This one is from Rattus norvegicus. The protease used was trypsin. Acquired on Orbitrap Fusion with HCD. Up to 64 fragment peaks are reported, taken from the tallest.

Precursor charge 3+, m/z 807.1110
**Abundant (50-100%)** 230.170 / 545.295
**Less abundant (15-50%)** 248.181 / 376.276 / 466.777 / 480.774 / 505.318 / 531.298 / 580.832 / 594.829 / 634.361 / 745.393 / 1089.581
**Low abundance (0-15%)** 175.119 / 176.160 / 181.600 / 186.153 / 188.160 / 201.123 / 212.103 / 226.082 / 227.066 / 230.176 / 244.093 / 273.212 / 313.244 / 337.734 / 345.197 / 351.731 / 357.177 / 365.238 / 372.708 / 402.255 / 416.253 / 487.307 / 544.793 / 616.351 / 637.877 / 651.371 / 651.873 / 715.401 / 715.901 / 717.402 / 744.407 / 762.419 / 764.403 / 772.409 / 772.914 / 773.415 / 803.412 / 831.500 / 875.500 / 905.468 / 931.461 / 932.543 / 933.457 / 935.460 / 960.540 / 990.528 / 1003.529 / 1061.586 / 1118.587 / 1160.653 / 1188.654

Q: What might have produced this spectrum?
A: (+229.16)-DK(+229.16)EEEVIQDIQEEK(+229.16)
Est. probability: 0.99

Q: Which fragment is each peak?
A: 230.17 is cleaved tag, 244.09 is QD internal, 345.20 is b1, 351.73 is b2++, 357.18 is IQD internal, 372.71 is y4-H2O++, 376.28 is y1, 416.25 is b3++, 480.77 is b4++, 487.31 is y2-H2O, 505.32 is y2, 545.30 is b5++, 594.83 is b6++, 616.35 is y3-H2O, 634.36 is y3, 651.37 is b7++, 651.87 is b7++ 13C, 715.40 is b8++, 715.90 is b8++ 13C, 744.41 is y4-H2O, 745.39 is y4-NH3, 762.42 is y4, 764.40 is b9-NH3++, 772.91 is b9++, 773.42 is b9++ 13C, 831.50 is b3, 875.50 is y5, 932.54 is a4, 960.54 is b4, 990.53 is y6, 1061.59 is a5, 1089.58 is b5, 1118.59 is y7, 1160.65 is a6, 1188.65 is b6

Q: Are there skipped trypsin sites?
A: n = 1; after K2.

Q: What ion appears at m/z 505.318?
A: m/z: 505.318 | Ion: y2 | Description: the last 2 residues (EK), charge 1+

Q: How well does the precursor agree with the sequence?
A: +0.6 ppm, based on a calculated m/z of 807.1106.